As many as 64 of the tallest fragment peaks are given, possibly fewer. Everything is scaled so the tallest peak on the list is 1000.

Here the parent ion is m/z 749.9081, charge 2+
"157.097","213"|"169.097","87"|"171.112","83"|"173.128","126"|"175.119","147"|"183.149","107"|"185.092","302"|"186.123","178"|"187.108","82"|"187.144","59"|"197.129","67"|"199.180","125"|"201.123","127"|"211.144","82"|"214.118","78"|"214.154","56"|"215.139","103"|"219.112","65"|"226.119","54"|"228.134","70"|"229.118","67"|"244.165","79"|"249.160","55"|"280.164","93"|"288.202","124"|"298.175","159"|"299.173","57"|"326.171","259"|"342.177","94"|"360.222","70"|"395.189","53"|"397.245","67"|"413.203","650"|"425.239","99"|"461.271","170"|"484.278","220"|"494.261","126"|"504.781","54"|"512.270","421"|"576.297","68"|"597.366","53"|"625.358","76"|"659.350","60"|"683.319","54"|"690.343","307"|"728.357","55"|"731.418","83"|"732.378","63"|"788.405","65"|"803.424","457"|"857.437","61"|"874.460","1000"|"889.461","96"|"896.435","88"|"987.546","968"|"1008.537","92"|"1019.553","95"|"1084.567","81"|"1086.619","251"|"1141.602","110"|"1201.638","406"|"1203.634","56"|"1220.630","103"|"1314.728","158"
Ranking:
1. SPLDVIAINDTGGVK	near certain, 99%
Cleavages seen: 10 of 14 | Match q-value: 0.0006 | Precursor neutral mass: 1497.802 Da | Order not fixed by the main ion series: S1-P2, G12-K15
Annotation: 360.222 y4, 461.271 y5, 576.297 y6, 690.343 y7, 803.424 y8, 874.460 y9, 987.546 y10, 1086.619 y11, 1201.638 y12, 1314.728 y13, 185.092 b2, 298.175 b3, 413.203 b4, 512.270 b5, 625.358 b6, 857.437 y9-17, 280.164 b3-18, 395.189 b4-18, 494.261 b5-18, 157.097 a2, 484.278 a5, 183.149 int(PL-28), 201.123 int(LD-28), 211.144 int(PL), 214.118 int(GGV), 228.134 int(IN), 229.118 int(LD), 299.173 int(AIN), 326.171 int(PLD), 425.239 int(PLDV)

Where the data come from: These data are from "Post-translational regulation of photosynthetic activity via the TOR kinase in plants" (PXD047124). The sample was sourced from Nicotiana benthamiana. Sample details: material: leaf; treatment: biotin labelling; extract: streptavidin enrichment of biotinylated proteins. The sample was digested using trypsin. Fragment spectra were generated by HCD and measured on Q Exactive.